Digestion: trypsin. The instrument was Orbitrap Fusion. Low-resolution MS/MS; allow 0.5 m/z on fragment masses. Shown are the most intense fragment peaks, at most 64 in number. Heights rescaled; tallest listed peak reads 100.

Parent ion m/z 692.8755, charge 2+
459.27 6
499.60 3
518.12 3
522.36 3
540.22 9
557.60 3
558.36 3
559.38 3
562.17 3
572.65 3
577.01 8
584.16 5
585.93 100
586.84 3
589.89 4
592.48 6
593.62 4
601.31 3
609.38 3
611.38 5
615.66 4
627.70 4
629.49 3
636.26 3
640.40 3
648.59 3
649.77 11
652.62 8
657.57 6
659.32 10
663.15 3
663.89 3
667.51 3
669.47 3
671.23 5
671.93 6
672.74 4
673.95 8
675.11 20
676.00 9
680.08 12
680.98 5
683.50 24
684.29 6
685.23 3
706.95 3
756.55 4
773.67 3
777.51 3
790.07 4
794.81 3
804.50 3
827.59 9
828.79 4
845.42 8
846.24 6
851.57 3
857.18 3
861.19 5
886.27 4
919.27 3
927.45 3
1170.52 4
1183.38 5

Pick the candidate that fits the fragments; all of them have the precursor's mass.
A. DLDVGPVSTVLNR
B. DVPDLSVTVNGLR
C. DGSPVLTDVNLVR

Chosen: B (DVPDLSVTVNGLR). Per candidate, the matched b and y ions number 0 for A, 9 for B and 0 for C.

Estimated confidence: 0.99
Peak annotations: 459.27 y(4); 540.22 b(5); 558.36 y(5); 585.93 y(11)^2; 659.32 y(6); 845.42 y(8); 846.24 y(8) 13C; 1170.52 y(11)